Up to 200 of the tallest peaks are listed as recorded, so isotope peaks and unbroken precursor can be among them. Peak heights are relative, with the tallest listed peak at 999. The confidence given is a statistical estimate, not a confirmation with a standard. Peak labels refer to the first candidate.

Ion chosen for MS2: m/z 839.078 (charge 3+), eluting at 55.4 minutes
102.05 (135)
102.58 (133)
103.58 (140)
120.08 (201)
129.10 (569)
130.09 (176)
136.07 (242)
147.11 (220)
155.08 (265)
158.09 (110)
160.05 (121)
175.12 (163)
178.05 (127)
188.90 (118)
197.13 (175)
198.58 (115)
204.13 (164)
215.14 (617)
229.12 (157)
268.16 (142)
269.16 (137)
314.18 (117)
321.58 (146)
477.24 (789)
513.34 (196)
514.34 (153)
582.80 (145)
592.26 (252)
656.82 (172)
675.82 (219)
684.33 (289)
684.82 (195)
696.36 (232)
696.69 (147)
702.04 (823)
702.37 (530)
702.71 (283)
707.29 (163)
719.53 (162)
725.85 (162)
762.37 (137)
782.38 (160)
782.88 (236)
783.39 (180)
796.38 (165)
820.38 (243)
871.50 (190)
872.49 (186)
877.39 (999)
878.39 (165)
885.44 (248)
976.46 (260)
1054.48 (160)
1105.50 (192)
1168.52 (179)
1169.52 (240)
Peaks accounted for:
| m/z | ion |
|---|---|
| 102.05 | a1+ |
| 158.09 | y1-NH3+ |
| 175.12 | y1+ |
| 215.14 | a2+ |
| 477.24 | y5+ |
| 582.80 | b11-H2O++ |
| 592.26 | y6+ |
| 696.36 | b6-H2O+ |
| 707.29 | y7+ |
| 820.38 | y8+ |
| 877.39 | y9+ |
| 885.44 | b8+ |
| 976.46 | y10+ |
| 1105.50 | y11+ |
Best hit: EILDSRGNPTVEVEVGLDDGSTGR, probability 0.90
Modified residues: none
Elemental formula: C103H171N31O42
Explained intensity: 34%
Bonds covered: 9 of 23
Protein: Enolase 1 (eno1, Q9F2Q3)

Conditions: The sample originates from Streptomyces coelicolor A3(2). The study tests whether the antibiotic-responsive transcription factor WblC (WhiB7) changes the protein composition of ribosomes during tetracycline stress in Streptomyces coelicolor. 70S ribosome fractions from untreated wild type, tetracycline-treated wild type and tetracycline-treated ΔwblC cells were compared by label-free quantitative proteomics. Sample details: strain: A3(2); material: 70S ribosome fraction; genotype: wild type; treatment: untreated. The digesting enzyme was trypsin. Acquisition: HCD on Q Exactive.